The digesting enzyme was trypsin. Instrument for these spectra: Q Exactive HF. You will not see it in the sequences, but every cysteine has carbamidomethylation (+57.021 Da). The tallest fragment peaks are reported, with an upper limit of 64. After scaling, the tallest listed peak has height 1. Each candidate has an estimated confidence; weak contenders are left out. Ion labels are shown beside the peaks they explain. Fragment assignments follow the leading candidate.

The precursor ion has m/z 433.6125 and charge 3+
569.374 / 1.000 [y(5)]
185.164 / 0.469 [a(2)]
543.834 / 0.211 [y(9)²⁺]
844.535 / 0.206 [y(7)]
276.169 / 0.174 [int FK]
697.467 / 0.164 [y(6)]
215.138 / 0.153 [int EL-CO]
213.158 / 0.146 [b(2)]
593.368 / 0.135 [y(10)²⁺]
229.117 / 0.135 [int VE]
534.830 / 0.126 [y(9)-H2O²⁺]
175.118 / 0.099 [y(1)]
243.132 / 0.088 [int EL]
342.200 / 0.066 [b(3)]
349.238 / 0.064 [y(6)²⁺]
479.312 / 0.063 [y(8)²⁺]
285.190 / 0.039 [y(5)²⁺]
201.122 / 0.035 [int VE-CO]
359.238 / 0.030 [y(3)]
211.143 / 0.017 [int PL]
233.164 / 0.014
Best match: IVELFKPLIAR, 99%
Molecular formula: C63H107N15O14; Error: +2.7 ppm; Explained intensity: 100%; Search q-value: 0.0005; Precursor neutral mass: 1297.816 Da; Stretches of unproven order: P7-L8, I9-A10